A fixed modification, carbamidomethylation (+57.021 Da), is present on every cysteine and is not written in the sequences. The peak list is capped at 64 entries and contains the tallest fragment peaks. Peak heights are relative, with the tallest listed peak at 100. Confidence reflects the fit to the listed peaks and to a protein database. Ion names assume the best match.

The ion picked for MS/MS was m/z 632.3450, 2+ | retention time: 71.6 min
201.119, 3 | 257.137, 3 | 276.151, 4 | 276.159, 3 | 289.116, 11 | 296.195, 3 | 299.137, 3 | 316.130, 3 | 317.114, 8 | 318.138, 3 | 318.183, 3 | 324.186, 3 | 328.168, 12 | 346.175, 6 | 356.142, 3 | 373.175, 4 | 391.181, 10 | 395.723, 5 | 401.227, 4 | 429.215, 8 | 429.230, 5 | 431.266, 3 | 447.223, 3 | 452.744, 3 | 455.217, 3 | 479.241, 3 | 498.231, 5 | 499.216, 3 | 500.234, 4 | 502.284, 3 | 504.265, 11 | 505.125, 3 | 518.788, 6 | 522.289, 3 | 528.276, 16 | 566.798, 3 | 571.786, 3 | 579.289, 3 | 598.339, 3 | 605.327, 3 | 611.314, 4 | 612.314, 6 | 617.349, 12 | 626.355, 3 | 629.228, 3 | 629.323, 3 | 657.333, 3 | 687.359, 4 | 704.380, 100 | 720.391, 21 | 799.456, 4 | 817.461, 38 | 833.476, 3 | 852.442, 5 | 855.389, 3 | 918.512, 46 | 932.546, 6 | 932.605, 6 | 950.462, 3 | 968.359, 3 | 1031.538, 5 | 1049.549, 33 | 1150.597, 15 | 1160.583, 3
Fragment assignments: y3 391.181; y4 504.265; y5 617.349; y6 704.380; y7 817.461; y8 918.512; y9 1049.549; y10 1150.597; b3 346.175; b4 447.223; y3-H2O 373.175; y6-NH3 687.359; y7-H2O 799.456; y9-H2O 1031.538; y10-H2O 2+ 566.798; b3-H2O 328.168; b4-H2O 429.215; b6-H2O 629.323; a3 318.183; internal SLLD 429.230
Proposed peptides: {"LTMTISLLDEK": 0.99}
Formula: C55H98N12O19S
Explained intensity: 62%
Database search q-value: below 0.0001
Precursor neutral mass: 1262.675 Da
Stretches of unproven order: D9-K11

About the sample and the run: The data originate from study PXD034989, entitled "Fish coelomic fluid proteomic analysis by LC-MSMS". The proteins underwent trypsin digestion. The data come from timsTOF Pro.